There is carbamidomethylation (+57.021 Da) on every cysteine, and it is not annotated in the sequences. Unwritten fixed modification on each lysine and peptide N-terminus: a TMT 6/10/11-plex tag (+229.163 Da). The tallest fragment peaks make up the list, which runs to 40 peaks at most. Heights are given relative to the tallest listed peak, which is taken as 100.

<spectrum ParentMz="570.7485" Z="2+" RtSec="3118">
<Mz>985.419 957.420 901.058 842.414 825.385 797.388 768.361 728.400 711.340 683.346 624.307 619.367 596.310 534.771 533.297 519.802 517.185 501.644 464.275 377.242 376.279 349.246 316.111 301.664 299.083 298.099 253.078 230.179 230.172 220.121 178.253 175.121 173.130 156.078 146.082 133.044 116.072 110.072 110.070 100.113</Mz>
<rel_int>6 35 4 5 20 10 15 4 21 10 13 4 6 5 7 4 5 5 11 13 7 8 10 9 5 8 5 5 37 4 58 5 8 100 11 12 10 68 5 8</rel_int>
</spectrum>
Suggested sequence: FSCSGGCH (prob. 99%)
Formula: C43[13C]4H70N13[15N]O15S2 | Share of listed intensity explained: 70% | Cleavages seen: 7 of 7 | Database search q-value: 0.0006 | Taxon: Desulfitobacterium hafniense | Cleavage: one end was not made by the enzyme
Marked peaks:
* 156.078 = y1
* 110.072 = H immonium
* 230.172 = whole tag
* 957.420 = a7
* 711.340 = b4
* 825.385 = b6
* 768.361 = b5
* 377.242 = b1
* 624.307 = b3
* 133.044 = C(cam) immonium
* 464.275 = b2
* 797.388 = a6
* 316.111 = y2
* 683.346 = a4
* 349.246 = a1
* 298.099 = y2-H2O
* 985.419 = b7
* 596.310 = a3
* 517.185 = y5

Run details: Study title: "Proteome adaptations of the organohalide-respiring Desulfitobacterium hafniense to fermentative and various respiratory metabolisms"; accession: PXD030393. Species of origin: Desulfitobacterium hafniense DCB-2. The sample: strain: DCB-2; material: cells; extract: OFF-Gel peptide fraction; fraction: 10. Proteolysis: trypsin. Note that the data were acquired on Orbitrap Fusion Lumos with HCD fragmentation.